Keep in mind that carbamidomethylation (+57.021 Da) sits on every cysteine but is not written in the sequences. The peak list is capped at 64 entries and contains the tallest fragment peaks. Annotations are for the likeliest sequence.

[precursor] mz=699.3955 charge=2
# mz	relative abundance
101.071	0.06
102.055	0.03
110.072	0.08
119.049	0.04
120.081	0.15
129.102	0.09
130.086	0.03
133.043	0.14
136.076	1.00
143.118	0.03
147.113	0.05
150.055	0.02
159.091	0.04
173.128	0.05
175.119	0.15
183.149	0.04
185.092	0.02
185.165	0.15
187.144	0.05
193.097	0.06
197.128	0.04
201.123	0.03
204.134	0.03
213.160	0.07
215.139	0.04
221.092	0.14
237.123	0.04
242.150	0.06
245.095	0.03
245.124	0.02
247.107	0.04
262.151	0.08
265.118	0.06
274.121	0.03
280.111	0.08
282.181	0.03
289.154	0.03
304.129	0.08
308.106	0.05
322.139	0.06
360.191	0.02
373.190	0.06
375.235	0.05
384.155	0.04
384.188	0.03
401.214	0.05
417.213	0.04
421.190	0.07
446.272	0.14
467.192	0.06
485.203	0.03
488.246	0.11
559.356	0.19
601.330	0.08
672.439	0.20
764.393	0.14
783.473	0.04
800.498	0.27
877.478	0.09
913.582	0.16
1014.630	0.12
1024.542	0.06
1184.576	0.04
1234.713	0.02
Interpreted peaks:
175.12	y1
262.15	y2
375.24	y3
446.27	y4
559.36	y5
672.44	y6
800.50	y7
913.58	y8
1014.63	y9
1234.71	y11
221.09	b2
384.16	b3
485.20	b4
245.12	y2-NH3
783.47	y7-NH3
467.19	b4-H2O
193.10	a2
173.13	int. LS-CO
187.14	int. TL-CO
197.13	int. TL-H2O
201.12	int. LS
215.14	int. TL
237.12	int. YT-CO
242.15	int. LQ
247.11	int. YT-H2O
265.12	int. YT
304.13	int. GYT-H2O
322.14	int. GYT
101.07	immonium Q
136.08	immonium Y
Leading candidate: YGYTLQILALSR, probability 99%
PTMs: none
Chemical formula: C65H104N16O18
Calculated monoisotopic mass: 1396.7715 Da
Error: +3.6 ppm
Explained intensity: 62%
Cleavages seen: 11 of 11
Protein: Lipoprotein, may be involved in cell division (VSAL_II0640, B6ERR0)
Taxon: Aliivibrio salmonicida
Further peaks fit a co-eluting peptide: VLCFLYLSPER [z=2] - b2 213.16, b3 373.19, y3 401.21, y4 488.25, y5 601.33, y6 764.39, y7 877.48, y8 1024.54, y9 1184.58

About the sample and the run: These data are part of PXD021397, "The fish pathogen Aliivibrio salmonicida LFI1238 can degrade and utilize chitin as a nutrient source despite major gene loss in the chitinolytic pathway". Sample source (organism): Aliivibrio salmonicida LFI1238. The sample: strain: LFI1238; medium: minimal medium with 1% beta-chitin as sole carbon source; time: mid-exponential phase. Proteins were subjected to digestion with trypsin. Fragmentation: HCD; instrument: Q Exactive.